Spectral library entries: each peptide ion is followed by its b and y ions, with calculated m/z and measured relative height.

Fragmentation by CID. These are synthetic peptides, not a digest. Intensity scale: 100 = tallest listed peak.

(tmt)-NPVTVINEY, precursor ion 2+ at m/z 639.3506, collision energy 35
```
(311.124,6) "y2"
(344.213,9) "b1"
(425.167,45) "y3"
(441.266,2) "b2"
(538.251,38) "y4"
(540.334,51) "b3"
(738.367,17) "y6"
(740.450,79) "b5"
(837.435,2) "y7"
(853.534,100) "b6"
(934.488,6) "y8"
(967.577,21) "b7"
(1096.620,4) "b8"
```

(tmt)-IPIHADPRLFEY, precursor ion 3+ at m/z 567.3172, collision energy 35
```
(182.081,2) "y1"
(343.254,6) "b1"
(345.729,24) "b4²⁺"
(381.247,7) "b5²⁺"
(438.761,100) "b6²⁺"
(440.307,2) "b2"
(553.391,41) "b3"
(574.280,2) "y9²⁺"
(621.880,2) "b9²⁺"
(679.349,1) "y11²⁺"
(690.450,1) "b4"
(695.414,4) "b10²⁺"
(759.935,16) "b11²⁺"
(824.430,60) "y6"
(876.514,9) "b6"
(939.457,4) "y7"
(1010.494,7) "y8"
```

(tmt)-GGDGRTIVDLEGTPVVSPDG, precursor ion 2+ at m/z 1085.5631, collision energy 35
```
(344.213,1) "b2"
(375.151,3) "y4"
(459.240,17) "b3"
(474.219,1) "y5"
(516.262,2) "b4"
(573.288,6) "y6"
(607.341,3) "b10²⁺"
(670.341,15) "y7"
(671.862,11) "b11²⁺"
(672.363,8) "b5"
(700.373,6) "b12²⁺"
(750.896,15) "b13²⁺"
(771.388,5) "y8"
(773.410,7) "b6"
(799.423,26) "b14²⁺"
(828.410,6) "y9"
(848.957,39) "b15²⁺"
(856.447,15) "y17²⁺"
(886.494,4) "b7"
(898.491,61) "b16²⁺"
(913.960,100) "y18²⁺"
(942.007,53) "b17²⁺"
(957.452,6) "y10"
(985.563,23) "b8"
(990.534,11) "b18²⁺"
(1048.047,93) "b19²⁺"
(1070.536,11) "y11"
(1100.590,24) "b9"
(1185.563,2) "y12"
(1213.674,4) "b10"
(1342.716,12) "b11"
(1399.738,6) "b12"
(1500.786,13) "b13"
(1696.907,5) "b15"
(1711.886,15) "y17"
(1795.975,4) "b16"
(1826.913,3) "y18"
(1883.007,2) "b17"
(1883.935,2) "y19"
```

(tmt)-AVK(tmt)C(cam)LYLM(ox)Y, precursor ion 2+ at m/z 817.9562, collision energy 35
```
(329.117,3) "y2"
(400.276,3) "b2"
(442.201,3) "y3"
(459.286,3) "b4²⁺"
(515.828,12) "b5²⁺"
(597.359,44) "b6²⁺"
(653.901,84) "b7²⁺"
(718.348,12) "y5"
(727.419,100) "b8²⁺"
(757.534,3) "b3"
(1030.648,6) "b5"
(1193.712,9) "b6"
(1306.796,9) "b7"
```

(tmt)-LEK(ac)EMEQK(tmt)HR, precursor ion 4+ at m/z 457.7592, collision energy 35
```
(156.593,1) "y2²⁺"
(175.119,8) "y1"
(266.503,2) "y4³⁺"
(309.517,2) "y5³⁺"
(312.178,7) "y2"
(321.705,11) "b3²⁺"
(335.222,5) "y3²⁺"
(343.254,8) "b1"
(353.197,17) "y6³⁺"
(386.226,12) "b4²⁺"
(396.212,5) "y7³⁺"
(399.251,22) "y4²⁺"
(451.746,9) "b5²⁺"
(452.913,3) "y8³⁺"
(463.772,16) "y5²⁺"
(472.297,19) "b2"
(495.928,2) "y9³⁺"
(506.286,4) "b8³⁺"
(516.268,2) "b6²⁺"
(529.292,100) "y6²⁺"
(551.973,13) "b9³⁺"
(580.297,5) "b7²⁺"
(593.814,66) "y7²⁺"
(642.402,14) "b3"
(669.436,1) "y3"
(678.866,3) "y8²⁺"
(758.926,3) "b8²⁺"
(771.445,12) "b4"
(902.485,1) "b5"
```

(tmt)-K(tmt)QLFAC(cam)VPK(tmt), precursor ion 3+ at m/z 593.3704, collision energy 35
```
(237.168,2) "y2²⁺"
(294.218,2) "b1²⁺"
(358.247,11) "b2²⁺"
(376.276,20) "y1"
(414.789,25) "b3²⁺"
(473.328,100) "y2"
(475.770,7) "y6²⁺"
(488.323,44) "b4²⁺"
(523.842,50) "b5²⁺"
(532.312,11) "y7²⁺"
(572.397,21) "y3"
(603.857,82) "b6²⁺"
(653.391,70) "b7²⁺"
(701.918,2) "b8²⁺"
(715.487,4) "b2"
(732.428,15) "y4"
(803.465,20) "y5"
(828.571,3) "b3"
(950.533,6) "y6"
(975.639,3) "b4"
(1046.676,3) "b5"
(1063.617,1) "y7"
(1206.707,1) "b6"
(1305.775,3) "b7"
```

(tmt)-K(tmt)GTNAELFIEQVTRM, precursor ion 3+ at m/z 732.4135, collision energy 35
```
(294.218,1) "b1²⁺"
(306.159,2) "y2"
(322.728,1) "b2²⁺"
(373.252,2) "b3²⁺"
(407.207,6) "y3"
(430.274,13) "b4²⁺"
(465.792,11) "b5²⁺"
(506.276,6) "y4"
(530.314,100) "b6²⁺"
(568.810,2) "y9²⁺"
(586.856,99) "b7²⁺"
(587.428,12) "b1"
(633.332,3) "y10²⁺"
(634.334,28) "y5"
(644.450,3) "b2"
(660.390,85) "b8²⁺"
(668.850,4) "y11²⁺"
(716.932,33) "b9²⁺"
(725.872,1) "y12²⁺"
(745.497,7) "b3"
(763.377,31) "y6"
(781.453,41) "b10²⁺"
(804.906,1) "y14²⁺"
(845.482,24) "b11²⁺"
(859.540,3) "b4"
(876.461,29) "y7"
(895.017,9) "b12²⁺"
(930.577,3) "b5"
(945.540,6) "b13²⁺"
(1023.529,35) "y8"
(1059.620,6) "b6"
(1136.613,13) "y9"
(1172.704,4) "b7"
(1265.656,5) "y10"
(1319.772,3) "b8"
(1336.693,2) "y11"
(1450.736,1) "y12"
```

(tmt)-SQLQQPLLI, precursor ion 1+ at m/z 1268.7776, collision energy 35
```
(445.261,12) "b2"
(455.323,1) "y4"
(558.345,19) "b3"
(686.403,38) "b4"
(711.440,1) "y6"
(814.462,100) "b5"
(911.515,4) "b6"
(1024.599,19) "b7"
(1137.683,23) "b8"
```

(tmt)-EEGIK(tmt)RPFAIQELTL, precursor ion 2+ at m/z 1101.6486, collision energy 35
```
(359.213,3) "b1"
(488.255,7) "b2"
(545.277,2) "b3"
(658.361,5) "b4"
(708.424,7) "b8²⁺"
(716.419,1) "y6"
(743.943,15) "b9²⁺"
(772.972,3) "y11²⁺"
(787.456,4) "y7"
(800.485,15) "b10²⁺"
(829.514,5) "y12²⁺"
(858.024,40) "y13²⁺"
(864.514,21) "b11²⁺"
(922.546,22) "y14²⁺"
(929.035,100) "b12²⁺"
(985.577,36) "b13²⁺"
(1015.619,13) "b5"
(1031.577,2) "y9"
(1036.101,21) "b14²⁺"
(1171.720,11) "b6"
(1187.678,6) "y10"
(1415.841,3) "b8"
(1486.878,3) "b9"
(1544.936,4) "y11"
(1599.962,4) "b10"
(1658.020,1) "y12"
(1715.042,5) "y13"
(1728.021,2) "b11"
(1844.084,3) "y14"
```

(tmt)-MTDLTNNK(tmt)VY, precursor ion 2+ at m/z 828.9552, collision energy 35
```
(361.211,10) "b1"
(462.258,6) "b2"
(577.285,79) "b3"
(638.407,7) "y3"
(688.884,100) "b8²⁺"
(690.369,11) "b4"
(738.418,92) "b9²⁺"
(752.450,9) "y4"
(791.417,7) "b5"
(866.493,11) "y5"
(905.460,6) "b6"
(967.541,17) "y6"
(1019.503,6) "b7"
(1080.625,67) "y7"
(1195.652,10) "y8"
(1296.700,19) "y9"
```

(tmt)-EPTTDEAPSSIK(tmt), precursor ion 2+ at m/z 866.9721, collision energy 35
```
(359.213,51) "b1"
(376.276,29) "y1"
(456.266,2) "b2"
(489.360,10) "y2"
(557.313,5) "b3"
(576.392,12) "y3"
(658.361,5) "b4"
(663.424,6) "y4"
(687.869,9) "y11²⁺"
(760.477,100) "y5"
(773.388,78) "b5"
(831.514,37) "y6"
(902.430,41) "b6"
(960.556,63) "y7"
(973.468,45) "b7"
(1070.520,1) "b8"
(1075.583,14) "y8"
(1157.552,4) "b9"
(1176.631,10) "y9"
(1244.584,6) "b10"
(1277.679,3) "y10"
(1357.668,13) "b11"
(1374.731,82) "y11"
```

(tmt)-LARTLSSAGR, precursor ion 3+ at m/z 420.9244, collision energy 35
```
(175.119,13) "y1"
(232.140,4) "y2"
(285.700,38) "b3²⁺"
(303.178,15) "y3"
(336.224,17) "b4²⁺"
(343.254,19) "b1"
(346.190,4) "y7²⁺"
(390.210,45) "y4"
(392.766,17) "b5²⁺"
(414.291,23) "b2"
(436.282,11) "b6²⁺"
(459.759,19) "y9²⁺"
(477.242,85) "y5"
(479.798,30) "b7²⁺"
(515.316,47) "b8²⁺"
(543.827,100) "b9²⁺"
(570.393,2) "b3"
(590.326,25) "y6"
(691.373,26) "y7"
```

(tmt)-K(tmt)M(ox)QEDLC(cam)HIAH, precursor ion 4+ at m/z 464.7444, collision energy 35
```
(156.077,10) "y1"
(227.114,7) "y2"
(239.132,7) "y4²⁺"
(319.147,7) "y5²⁺"
(340.198,7) "y3"
(367.735,5) "b2²⁺"
(375.689,29) "y6²⁺"
(431.765,10) "b3²⁺"
(433.203,10) "y7²⁺"
(477.257,20) "y4"
(496.286,7) "b4²⁺"
(497.724,2) "y8²⁺"
(506.260,20) "b8³⁺"
(543.955,10) "b9³⁺"
(553.799,100) "b5²⁺"
(567.634,27) "b10³⁺"
(610.341,34) "b6²⁺"
(637.287,10) "y5"
(690.357,24) "b7²⁺"
(758.886,7) "b8²⁺"
```